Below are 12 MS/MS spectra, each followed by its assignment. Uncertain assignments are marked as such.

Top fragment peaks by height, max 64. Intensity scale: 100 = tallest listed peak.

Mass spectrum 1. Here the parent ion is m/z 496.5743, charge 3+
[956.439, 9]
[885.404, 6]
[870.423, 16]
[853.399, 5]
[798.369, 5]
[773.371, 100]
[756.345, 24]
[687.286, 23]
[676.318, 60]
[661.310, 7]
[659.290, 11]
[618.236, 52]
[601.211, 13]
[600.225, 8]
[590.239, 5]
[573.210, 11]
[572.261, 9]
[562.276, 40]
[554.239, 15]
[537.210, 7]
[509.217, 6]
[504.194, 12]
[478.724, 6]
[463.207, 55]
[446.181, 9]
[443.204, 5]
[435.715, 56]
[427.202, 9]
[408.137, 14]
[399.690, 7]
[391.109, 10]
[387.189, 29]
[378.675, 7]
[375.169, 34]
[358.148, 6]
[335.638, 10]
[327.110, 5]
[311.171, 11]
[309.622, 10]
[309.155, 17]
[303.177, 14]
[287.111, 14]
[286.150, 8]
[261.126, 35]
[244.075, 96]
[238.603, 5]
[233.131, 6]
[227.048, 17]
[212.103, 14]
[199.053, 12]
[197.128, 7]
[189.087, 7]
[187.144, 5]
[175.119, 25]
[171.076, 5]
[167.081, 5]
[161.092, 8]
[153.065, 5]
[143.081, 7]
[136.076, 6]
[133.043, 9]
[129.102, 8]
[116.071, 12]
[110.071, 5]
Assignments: immonium H (110.071); a2 (161.092); b2-H2O (171.076); y1 (175.119); b2 (189.087); y2-H2O (286.150); y6++ (399.690); y7++ (443.204); b9++ (478.724); y5 (661.310); y6 (798.369); y7 (885.404); b9 (956.439)
Interpretation: STETIASHEDIER
ID confidence: medium

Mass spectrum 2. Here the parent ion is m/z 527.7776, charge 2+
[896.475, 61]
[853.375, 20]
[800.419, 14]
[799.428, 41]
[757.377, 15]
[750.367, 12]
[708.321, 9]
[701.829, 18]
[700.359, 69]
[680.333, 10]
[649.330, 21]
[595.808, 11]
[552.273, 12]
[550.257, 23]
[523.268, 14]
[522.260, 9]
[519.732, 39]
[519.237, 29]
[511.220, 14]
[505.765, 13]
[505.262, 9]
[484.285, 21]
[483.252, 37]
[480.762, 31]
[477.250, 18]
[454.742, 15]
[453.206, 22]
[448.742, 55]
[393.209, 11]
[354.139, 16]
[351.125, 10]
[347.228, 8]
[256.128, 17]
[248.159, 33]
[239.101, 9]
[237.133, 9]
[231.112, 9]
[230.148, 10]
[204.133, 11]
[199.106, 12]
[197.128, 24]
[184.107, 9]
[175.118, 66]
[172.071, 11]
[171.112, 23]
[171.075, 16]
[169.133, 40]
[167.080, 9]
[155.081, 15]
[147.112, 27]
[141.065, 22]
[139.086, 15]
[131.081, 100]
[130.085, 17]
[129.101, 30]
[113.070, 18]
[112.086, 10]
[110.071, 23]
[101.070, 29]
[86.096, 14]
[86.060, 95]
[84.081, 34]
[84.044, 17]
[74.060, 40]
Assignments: immonium T (74.060); immonium E-H2O (84.044); immonium K-NH3 (84.081); immonium H (110.071); y1-H2O (129.101); y1-NH3 (130.085); a1 (131.081); y1 (147.112); y2-H2O (230.148); y2 (248.159); b2 (256.128); y3 (347.228); internal SEH (354.139); y8++ (448.742); internal VSEH (453.206); y4 (484.285); internal PVSEH (550.257); internal PVSEHV (649.330); a6 (680.333); y6 (700.359); b6 (708.321); y7 (799.428); y8 (896.475)
Interpretation: (cam)-TPVSEHVTK
ID confidence: medium

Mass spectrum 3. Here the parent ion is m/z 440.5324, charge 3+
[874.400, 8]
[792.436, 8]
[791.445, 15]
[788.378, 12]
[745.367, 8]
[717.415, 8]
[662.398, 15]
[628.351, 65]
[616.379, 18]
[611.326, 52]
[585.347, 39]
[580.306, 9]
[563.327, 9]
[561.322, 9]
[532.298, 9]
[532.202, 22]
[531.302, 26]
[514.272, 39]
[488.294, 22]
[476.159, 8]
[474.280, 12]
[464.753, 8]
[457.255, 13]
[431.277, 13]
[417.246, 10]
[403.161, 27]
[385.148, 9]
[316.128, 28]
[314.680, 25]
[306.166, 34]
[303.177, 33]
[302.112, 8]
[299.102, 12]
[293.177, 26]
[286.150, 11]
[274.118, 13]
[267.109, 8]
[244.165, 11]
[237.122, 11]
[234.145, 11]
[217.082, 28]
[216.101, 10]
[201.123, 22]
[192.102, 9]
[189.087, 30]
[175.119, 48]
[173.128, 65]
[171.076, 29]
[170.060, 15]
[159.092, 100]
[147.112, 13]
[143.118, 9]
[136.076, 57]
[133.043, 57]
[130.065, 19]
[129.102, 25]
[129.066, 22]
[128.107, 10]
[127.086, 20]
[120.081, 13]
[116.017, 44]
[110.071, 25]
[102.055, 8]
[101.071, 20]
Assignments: immonium Q (101.071); immonium E (102.055); immonium C(cam) (133.043); immonium W (159.092); y1 (175.119); a2 (189.087); b2 (217.082); internal DW-CO (274.118); y2-NH3 (286.150); internal DW (302.112); y2 (303.177); y5-NH3++ (306.166); y5++ (314.680); internal WE (316.128); b3-H2O (385.148); b3 (403.161); y3-NH3 (457.255); y3 (474.280); internal WEC(cam) (476.159); y4-NH3 (514.272); y4 (531.302); b4 (532.202); y5-NH3 (611.326); y5 (628.351); y6 (788.378)
Interpretation: TDWEC(cam)PGK(carb)QR
ID confidence: fairly high
Modified residues: carbamidomethylation on C5 and carbamylation on K8
Molecular formula: C54H82N18O19S
Order not shown by the fragments: T1-D2

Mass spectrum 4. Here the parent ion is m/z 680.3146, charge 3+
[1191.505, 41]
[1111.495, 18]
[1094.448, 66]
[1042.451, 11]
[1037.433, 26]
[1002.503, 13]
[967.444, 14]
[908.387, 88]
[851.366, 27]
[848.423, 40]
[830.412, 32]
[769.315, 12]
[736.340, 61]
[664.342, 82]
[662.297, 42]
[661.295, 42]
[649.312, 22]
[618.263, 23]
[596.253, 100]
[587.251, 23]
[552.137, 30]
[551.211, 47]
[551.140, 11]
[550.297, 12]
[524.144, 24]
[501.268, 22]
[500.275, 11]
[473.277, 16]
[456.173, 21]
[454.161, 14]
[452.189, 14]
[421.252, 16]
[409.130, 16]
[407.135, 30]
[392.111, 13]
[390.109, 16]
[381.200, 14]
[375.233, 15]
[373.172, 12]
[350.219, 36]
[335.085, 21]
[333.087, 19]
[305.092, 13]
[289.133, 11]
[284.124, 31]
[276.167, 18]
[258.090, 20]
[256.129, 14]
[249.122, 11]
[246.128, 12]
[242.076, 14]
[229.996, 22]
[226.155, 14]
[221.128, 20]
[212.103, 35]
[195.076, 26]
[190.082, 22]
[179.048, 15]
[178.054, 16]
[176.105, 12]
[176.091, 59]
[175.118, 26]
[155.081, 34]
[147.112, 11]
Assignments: internal PG (155.081); y1 (175.118); y2 (276.167); internal PGE (284.124); b3 (350.219); y3 (375.233); b7++ (381.200); b4 (421.252); internal HANE (452.189); internal PGEGD (456.173); y11-H2O++ (587.251); y11++ (596.253); y5 (649.312); b6 (664.342); y6 (736.340); b8-H2O (830.412); b8 (848.423); y7 (851.366); y8 (908.387); b10 (1002.503); y9 (1037.433); y10 (1094.448); y11 (1191.505)
Interpretation: VLHANEPSPGEGDSNC(cam)VTR
ID confidence: high
Modified residues: carbamidomethylation on C16
Molecular formula: C82H131N27O32S
Order not shown by the fragments: V1-H3, N5-E6, N15-C16

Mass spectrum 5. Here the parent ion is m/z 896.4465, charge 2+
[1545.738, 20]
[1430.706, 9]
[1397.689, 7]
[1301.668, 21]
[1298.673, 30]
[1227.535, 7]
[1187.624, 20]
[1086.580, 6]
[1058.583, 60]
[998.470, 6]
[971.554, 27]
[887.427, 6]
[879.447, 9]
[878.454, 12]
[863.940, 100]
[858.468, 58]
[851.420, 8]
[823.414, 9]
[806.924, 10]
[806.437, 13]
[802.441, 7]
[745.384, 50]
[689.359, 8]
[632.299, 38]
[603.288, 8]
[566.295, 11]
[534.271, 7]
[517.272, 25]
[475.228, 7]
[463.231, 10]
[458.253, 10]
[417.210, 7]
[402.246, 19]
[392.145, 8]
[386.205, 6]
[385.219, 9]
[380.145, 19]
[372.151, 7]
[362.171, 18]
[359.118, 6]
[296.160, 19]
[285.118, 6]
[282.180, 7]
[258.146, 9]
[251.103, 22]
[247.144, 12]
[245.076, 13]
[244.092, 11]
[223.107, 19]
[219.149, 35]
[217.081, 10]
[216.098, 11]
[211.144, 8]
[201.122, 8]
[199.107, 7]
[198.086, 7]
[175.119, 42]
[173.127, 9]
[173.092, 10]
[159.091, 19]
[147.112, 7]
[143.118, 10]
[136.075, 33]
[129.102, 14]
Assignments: internal SL-CO (173.127); y1 (175.119); internal SL (201.122); internal EN-CO (216.098); internal ES (217.081); a2 (219.149); internal EN (244.092); internal DE (245.076); b2 (247.144); internal DEN (359.118); b3 (362.171); y3-NH3 (385.219); internal FDE (392.145); y3 (402.246); y4 (517.272); y5 (632.299); y6 (745.384); y7 (858.468); precursor-H2O++ (887.427); y8 (971.554); y9 (1058.583); y10 (1187.624); y11 (1301.668); y12 (1430.706); y13 (1545.738)
Interpretation: VFDENESLLLDDNIR
ID confidence: high
Modified residues: none
Molecular formula: C77H122N20O29
Order not shown by the fragments: V1-F2, N13-I14

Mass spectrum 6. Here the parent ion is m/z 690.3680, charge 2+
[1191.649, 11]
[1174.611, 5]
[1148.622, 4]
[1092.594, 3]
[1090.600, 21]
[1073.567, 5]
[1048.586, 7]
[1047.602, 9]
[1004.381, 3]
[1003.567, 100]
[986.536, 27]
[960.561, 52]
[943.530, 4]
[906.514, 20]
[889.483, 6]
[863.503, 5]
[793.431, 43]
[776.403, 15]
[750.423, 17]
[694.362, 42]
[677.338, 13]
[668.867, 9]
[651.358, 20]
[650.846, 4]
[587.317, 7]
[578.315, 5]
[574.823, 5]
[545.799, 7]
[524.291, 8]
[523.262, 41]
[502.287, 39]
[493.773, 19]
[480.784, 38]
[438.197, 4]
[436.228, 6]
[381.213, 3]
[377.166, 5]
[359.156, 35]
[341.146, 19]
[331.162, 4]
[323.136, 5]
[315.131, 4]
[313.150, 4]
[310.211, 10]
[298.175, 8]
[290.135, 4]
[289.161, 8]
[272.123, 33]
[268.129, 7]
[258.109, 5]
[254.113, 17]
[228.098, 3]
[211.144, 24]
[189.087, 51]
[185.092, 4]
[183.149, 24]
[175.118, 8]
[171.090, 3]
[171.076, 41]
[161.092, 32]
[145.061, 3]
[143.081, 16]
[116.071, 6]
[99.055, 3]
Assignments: a2 (161.092); b2-H2O (171.076); y1 (175.118); internal PI-CO (183.149); internal SP (185.092); b2 (189.087); internal PI (211.144); b3-H2O (272.123); y2 (289.161); b3 (290.135); internal SPI (298.175); internal PIV (310.211); b4-H2O (359.156); b4 (377.166); y3 (436.228); y8-NH3++ (493.773); y8++ (502.287); y4 (523.262); y9++ (545.799); y10-H2O++ (587.317); y5-NH3 (677.338); y5 (694.362); y6-NH3 (776.403); y6 (793.431); y7-NH3 (889.483); y7 (906.514); y8-NH3 (986.536); y8 (1003.567); b10-H2O (1073.567); y9 (1090.600); y10-NH3 (1174.611); y10 (1191.649)
Interpretation: TSTSPIVK(carb)SFNR
ID confidence: fairly high
Modified residues: carbamylation on K8
Molecular formula: C59H98N18O20
Order not shown by the fragments: T1-S2

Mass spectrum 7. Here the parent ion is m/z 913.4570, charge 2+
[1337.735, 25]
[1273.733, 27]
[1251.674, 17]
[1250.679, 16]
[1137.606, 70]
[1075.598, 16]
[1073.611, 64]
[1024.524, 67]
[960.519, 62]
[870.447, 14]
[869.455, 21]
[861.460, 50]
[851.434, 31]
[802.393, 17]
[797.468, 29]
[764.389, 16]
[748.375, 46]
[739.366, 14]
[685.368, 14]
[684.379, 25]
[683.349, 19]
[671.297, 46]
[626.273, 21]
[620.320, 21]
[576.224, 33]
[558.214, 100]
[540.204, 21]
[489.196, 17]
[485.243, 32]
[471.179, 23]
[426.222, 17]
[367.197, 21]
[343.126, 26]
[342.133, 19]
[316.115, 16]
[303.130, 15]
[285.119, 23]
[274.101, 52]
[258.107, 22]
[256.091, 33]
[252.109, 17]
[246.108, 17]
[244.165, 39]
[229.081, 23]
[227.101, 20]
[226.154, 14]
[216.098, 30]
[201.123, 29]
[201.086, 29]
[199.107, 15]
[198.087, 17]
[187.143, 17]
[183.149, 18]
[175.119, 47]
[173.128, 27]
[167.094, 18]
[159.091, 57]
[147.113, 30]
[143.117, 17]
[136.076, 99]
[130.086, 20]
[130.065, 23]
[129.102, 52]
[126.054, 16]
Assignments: immonium Y (136.076); internal SI-CO (173.128); y1 (175.119); internal SQ-H2O (198.087); internal SI (201.123); internal SQ (216.098); a2 (246.108); b2-H2O (256.091); b2 (274.101); internal SQS-H2O (285.119); internal SQS (303.130); b3-H2O (343.126); b4-H2O (471.179); b4 (489.196); b5-H2O (558.214); b5 (576.224); y5 (620.320); b6-H2O (671.297); y6-CH4SO (684.379); y6 (748.375); y7-CH4SO (797.468); b7 (802.393); y7 (861.460); y8-CH4SO (960.519); y8 (1024.524); y9-CH4SO (1073.611); y9 (1137.606); y10 (1250.679); y10 isotope (1251.674); y11-CH4SO (1273.733); y11 (1337.735)
Interpretation: (cam)-DTSQSILYLQM(ox)NALR
ID confidence: low
Competing matches: D(cam)TSQSILYLQM(ox)NALR (very low)

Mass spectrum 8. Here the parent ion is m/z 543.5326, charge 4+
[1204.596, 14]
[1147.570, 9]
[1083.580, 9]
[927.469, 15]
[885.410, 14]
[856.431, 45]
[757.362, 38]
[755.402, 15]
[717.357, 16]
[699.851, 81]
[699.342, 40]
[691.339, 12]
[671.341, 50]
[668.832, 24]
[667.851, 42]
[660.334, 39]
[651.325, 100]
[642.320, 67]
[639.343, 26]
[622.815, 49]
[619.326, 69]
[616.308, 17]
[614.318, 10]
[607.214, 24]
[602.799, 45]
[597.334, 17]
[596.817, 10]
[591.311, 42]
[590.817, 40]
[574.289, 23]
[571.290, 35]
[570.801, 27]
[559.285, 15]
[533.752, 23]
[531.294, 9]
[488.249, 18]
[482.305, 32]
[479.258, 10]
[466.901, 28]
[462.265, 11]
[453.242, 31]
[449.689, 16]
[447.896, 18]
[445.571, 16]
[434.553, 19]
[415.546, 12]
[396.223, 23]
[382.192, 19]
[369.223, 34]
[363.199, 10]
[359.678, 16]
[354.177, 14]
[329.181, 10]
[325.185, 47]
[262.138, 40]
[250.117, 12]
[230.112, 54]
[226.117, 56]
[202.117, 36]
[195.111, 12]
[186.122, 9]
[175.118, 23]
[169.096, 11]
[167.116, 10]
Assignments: b2 (169.096); y2 (262.138); internal PQV (325.185); y6-H2O++ (359.678); b4 (396.223); y10+++ (434.553); y11+++ (466.901); internal PQVY (488.249); a5 (531.294); b5 (559.285); y9-CH4SO++ (570.801); y9++ (602.799); y10-CH4SO++ (619.326); b6-H2O (642.320); y10++ (651.325); b6 (660.334); y11-CH4SO++ (667.851); y11-NH3++ (691.339); y11++ (699.851); b7-H2O (755.402); y9 (1204.596)
Interpretation: APQVYTIPPPK(glut)EQM(ox)AKDK
ID confidence: very low
Competing matches: APQVYTIPPPKEQM(ox)AK(glut)DK (very low)

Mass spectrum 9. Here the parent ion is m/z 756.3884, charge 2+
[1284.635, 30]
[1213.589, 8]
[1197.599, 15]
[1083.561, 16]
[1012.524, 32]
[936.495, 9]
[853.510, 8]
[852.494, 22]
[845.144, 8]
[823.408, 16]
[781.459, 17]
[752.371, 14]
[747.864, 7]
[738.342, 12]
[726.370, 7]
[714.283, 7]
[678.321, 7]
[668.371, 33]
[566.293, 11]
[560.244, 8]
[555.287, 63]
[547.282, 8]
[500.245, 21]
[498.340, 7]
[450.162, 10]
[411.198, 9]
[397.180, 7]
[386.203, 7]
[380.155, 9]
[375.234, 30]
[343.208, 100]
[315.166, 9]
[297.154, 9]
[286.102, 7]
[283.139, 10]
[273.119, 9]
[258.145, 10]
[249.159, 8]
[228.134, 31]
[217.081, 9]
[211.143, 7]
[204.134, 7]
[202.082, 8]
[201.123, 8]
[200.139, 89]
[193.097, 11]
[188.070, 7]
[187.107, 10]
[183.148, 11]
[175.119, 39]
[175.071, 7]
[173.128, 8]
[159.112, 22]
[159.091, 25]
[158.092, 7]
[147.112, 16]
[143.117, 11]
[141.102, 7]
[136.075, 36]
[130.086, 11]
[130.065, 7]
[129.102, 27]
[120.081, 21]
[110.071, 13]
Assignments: y1-NH3 (158.092); internal LS-CO (173.128); y1 (175.119); internal LP-CO (183.148); a2 (200.139); internal LS (201.123); internal SN (202.082); internal LP (211.143); b2 (228.134); internal SNA (273.119); b3-H2O (297.154); b3 (315.166); y3 (343.208); internal LSNA (386.203); b4-H2O (411.198); b5 (500.245); y5 (555.287); y6 (668.371); b7-NH3 (714.283); precursor-NH3++ (747.864); y7 (781.459); y8 (852.494); y9 (1012.524); y10 (1083.561); y11 (1197.599); y12 (1284.635)
Interpretation: (cam)-GLSNAC(cam)ALLPDPAR
ID confidence: medium

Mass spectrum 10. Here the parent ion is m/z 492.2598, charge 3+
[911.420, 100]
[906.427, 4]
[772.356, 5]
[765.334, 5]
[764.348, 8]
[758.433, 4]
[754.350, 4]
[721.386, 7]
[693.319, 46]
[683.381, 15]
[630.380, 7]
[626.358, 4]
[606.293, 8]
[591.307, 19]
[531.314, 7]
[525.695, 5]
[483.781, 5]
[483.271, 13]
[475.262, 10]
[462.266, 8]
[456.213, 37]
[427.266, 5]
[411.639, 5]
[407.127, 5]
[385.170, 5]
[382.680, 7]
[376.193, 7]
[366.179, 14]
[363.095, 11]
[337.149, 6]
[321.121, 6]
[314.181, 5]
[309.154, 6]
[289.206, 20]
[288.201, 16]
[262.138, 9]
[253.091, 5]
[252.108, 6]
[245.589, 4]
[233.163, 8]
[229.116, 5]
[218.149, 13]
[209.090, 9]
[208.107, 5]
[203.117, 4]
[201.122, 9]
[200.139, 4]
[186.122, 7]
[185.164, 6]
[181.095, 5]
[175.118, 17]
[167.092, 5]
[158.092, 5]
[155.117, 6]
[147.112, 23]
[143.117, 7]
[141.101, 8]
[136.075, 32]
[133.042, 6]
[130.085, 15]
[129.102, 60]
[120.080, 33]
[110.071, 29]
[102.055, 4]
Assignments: y1-H2O (129.102); y1-NH3 (130.085); immonium C(cam) (133.042); y1 (147.112); b1 (186.122); y2-H2O (200.139); y2-NH3 (201.122); y2 (218.149); b2 (314.181); b3 (427.266); y5 (606.293); b6 (626.358); b7 (683.381); y6 (693.319); y9 (906.427)
Interpretation: (cam)-KQLAAGGVSDC(cam)LAK
ID confidence: medium
Competing matches: K(cam)QLAAGGVSDC(cam)LAK (very low)

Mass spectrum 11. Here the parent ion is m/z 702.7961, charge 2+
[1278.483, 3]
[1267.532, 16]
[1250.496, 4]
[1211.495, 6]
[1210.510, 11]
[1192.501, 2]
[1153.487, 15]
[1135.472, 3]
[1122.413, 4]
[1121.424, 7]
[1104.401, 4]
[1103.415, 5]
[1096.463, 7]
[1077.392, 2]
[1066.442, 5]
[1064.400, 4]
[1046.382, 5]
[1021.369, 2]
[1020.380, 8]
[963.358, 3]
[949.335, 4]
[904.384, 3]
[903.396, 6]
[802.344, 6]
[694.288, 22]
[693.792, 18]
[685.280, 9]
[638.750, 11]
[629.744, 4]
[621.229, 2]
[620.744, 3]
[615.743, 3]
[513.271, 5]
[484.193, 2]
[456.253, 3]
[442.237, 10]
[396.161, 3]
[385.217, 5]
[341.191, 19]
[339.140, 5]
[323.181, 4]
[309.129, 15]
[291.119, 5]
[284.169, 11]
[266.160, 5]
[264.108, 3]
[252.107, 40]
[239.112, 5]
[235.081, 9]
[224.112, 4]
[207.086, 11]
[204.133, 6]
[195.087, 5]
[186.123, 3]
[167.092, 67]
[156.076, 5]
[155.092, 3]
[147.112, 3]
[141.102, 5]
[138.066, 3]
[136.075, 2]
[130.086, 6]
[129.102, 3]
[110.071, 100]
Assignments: immonium H (110.071); y1-H2O (129.102); y1-NH3 (130.086); immonium Y (136.075); y1 (147.112); a2 (224.112); b2-NH3 (235.081); internal TH (239.112); b2 (252.107); y2-H2O (266.160); y2 (284.169); b3 (339.140); y3 (385.217); y4 (456.253); b4-H2O (484.193); b10-H2O++ (620.744); b10-NH3++ (621.229); b10++ (629.744); precursor-H2O++ (693.792); precursor-NH3++ (694.288); y6 (802.344); y7 (903.396); b7 (949.335); b8 (1020.380); y8 (1066.442); b9-H2O (1103.415); b9-NH3 (1104.401); b9 (1121.424); y9-H2O (1135.472); y9 (1153.487); y10-NH3 (1250.496); y10 (1267.532)
Interpretation: HNSYTC(cam)E(cam)ATHK
ID confidence: low
Competing matches: HNSYTC(cam)EATH(cam)K (very low)

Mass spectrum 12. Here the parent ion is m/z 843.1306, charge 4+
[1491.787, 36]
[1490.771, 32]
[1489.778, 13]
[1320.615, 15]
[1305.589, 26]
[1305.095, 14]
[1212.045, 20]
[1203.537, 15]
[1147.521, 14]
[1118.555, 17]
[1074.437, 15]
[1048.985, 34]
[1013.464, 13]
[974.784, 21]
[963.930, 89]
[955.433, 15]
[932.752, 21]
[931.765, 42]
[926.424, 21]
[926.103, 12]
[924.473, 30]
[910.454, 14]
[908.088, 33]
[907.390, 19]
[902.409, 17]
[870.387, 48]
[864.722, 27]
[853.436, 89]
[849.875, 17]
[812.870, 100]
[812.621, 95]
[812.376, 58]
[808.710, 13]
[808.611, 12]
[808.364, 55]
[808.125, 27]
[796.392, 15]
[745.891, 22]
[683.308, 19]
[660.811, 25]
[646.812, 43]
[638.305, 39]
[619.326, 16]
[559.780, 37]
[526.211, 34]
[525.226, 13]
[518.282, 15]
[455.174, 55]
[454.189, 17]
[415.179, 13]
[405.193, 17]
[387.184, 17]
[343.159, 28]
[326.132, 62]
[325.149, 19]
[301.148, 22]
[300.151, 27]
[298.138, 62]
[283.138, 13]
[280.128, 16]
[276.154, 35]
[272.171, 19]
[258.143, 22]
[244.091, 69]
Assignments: no ion series assigned
Interpretation: no reliable match

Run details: The enzyme used for digestion was trypsin. Fragmentation was carried out by HCD, with Q Exactive as the instrument.